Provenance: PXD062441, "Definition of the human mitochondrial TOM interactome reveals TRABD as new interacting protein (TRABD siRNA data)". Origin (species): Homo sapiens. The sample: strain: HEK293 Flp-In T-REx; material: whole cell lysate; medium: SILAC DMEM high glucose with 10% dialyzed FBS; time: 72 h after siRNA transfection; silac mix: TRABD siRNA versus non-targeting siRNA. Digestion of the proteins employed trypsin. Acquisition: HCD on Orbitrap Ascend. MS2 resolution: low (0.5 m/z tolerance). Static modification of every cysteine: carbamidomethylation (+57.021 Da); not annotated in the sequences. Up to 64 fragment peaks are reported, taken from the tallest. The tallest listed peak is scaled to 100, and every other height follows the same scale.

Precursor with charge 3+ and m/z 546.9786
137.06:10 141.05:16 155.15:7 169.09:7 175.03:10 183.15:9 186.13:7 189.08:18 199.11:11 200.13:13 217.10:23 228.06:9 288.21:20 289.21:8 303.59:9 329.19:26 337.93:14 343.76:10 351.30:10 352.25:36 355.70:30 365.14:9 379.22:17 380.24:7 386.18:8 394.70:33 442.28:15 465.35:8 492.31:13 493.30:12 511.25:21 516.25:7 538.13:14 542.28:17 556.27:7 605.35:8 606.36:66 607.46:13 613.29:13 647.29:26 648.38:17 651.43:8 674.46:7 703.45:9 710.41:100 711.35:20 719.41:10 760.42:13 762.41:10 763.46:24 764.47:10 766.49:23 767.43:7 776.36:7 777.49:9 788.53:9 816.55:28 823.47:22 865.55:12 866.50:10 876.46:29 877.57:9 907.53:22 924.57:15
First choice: LQHINPLLPACLNK(+8.01)
Confidence: 0.99
Close rivals: none close
Source protein: Mini-chromosome maintenance complex-binding protein (MCMBP, Q9BTE3) | Location: 315-328 | Neutral mass: 1637.914 Da | Order taken from the database: Q2-H3, C11-N13
What each peak is:
137.06 10 ?
141.05 16 ?
155.15 7 y1
169.09 7 ?
175.03 10 ?
183.15 9 ?
186.13 7 ?
189.08 18 ?
199.11 11 ?
200.13 13 ?
217.10 23 ?
228.06 9 ?
288.21 20 ?
289.21 8 ?
303.59 9 ?
329.19 26 ?
337.93 14 ?
343.76 10 ?
351.30 10 a3
352.25 36 b6²⁺
355.70 30 y6²⁺
365.14 9 ?
379.22 17 b3
380.24 7 ?
386.18 8 ?
394.70 33 ?
442.28 15 ?
465.35 8 b8²⁺
492.31 13 b4
493.30 12 ?
511.25 21 ?
516.25 7 ?
538.13 14 ?
542.28 17 y4
556.27 7 ?
605.35 8 ?
606.36 66 b5
607.46 13 b5+i
613.29 13 y5
647.29 26 ?
648.38 17 ?
651.43 8 ?
674.46 7 ?
703.45 9 b6
710.41 100 y6
711.35 20 y6+i
719.41 10 ?
760.42 13 ?
762.41 10 ?
763.46 24 y13²⁺
764.47 10 ?
766.49 23 ?
767.43 7 ?
776.36 7 ?
777.49 9 ?
788.53 9 ?
816.55 28 b7
823.47 22 y7
865.55 12 ?
866.50 10 ?
876.46 29 ?
877.57 9 ?
907.53 22 ?
924.57 15 ?